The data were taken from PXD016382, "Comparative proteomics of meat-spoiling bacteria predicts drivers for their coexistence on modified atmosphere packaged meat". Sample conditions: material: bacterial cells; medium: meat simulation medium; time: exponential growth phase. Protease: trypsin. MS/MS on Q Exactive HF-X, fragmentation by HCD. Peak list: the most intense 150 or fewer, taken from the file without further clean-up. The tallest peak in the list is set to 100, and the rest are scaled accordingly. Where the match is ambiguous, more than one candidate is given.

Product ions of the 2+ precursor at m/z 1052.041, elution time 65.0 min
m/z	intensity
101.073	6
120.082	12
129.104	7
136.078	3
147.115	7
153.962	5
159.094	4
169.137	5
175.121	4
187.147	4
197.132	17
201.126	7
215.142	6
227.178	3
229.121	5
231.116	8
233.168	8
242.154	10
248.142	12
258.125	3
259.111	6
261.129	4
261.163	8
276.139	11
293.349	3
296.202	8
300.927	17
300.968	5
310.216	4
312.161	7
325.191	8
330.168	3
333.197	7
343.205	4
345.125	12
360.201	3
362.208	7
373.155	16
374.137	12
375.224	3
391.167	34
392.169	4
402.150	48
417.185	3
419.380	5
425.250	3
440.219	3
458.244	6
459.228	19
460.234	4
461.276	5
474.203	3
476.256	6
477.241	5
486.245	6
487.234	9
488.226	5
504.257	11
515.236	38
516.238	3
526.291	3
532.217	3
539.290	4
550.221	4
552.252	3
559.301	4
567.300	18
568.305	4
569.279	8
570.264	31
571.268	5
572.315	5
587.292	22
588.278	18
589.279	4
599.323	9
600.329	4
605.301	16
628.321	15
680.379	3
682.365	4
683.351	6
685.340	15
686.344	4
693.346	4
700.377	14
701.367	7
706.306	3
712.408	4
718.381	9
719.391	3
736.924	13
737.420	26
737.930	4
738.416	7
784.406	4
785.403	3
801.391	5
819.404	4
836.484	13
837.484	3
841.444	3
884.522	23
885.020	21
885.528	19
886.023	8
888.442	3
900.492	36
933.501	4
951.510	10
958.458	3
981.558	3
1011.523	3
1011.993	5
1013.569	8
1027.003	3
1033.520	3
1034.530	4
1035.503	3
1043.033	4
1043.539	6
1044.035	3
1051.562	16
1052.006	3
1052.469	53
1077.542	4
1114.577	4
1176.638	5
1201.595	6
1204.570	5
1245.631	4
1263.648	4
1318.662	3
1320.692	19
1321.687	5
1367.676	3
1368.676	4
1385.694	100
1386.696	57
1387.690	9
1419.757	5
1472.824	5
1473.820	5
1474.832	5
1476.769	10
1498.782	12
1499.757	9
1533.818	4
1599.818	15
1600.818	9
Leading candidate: QFDITLPSSYDVGISFWK
Confidence: 0.99
Elemental formula: C100H143N21O29
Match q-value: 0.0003
Protein: N-acetyltransferase (BTBSAS_280016, A0A1D2K1M5)
Location: 120-137
Taxon: Brochothrix thermosphacta
Identified fragments: a_1 101.073, immonium F 120.082, y_1-H2O 129.104, immonium Y 136.078, y_1 147.115, immonium W 159.094, a_2 248.142, b_2-H2O 258.125, b_2-NH3 259.111, b_2 276.139, internal DIT-H2O 312.161, internal DIT 330.168, y_2 333.197, b_3-H2O 373.155, b_3-NH3 374.137, b_3 391.167, b_3 isotope 392.169, a_4 476.256, internal FDIT 477.241, b_4-H2O 486.245, b_4-NH3 487.234, b_4 504.257, internal PSSYD 550.221, y_4 567.300, y_4 isotope 568.305, b_5-H2O 587.292, b_5-NH3 588.278, b_5-NH3 isotope 589.279, b_5 605.301, y_5 680.379, y_12(2+) 693.346, b_6-H2O 700.377, b_6-NH3 701.367, b_6 718.381, b_6 isotope 719.391, y_6 737.420, y_7 836.484, y_7 isotope 837.484, y_8-H2O 933.501, y_8 951.510, p-H2O(2+) 1043.033, p-NH3(2+) 1043.539, p-NH3(2+) isotope 1044.035, y_9 1114.577, y_10 1201.595, y_12-H2O 1367.676, y_12-NH3 1368.676, y_12 1385.694, y_12 isotope 1386.696, y_12 2nd isotope 1387.690, y_13 1498.782, y_14 1599.818, y_14 isotope 1600.818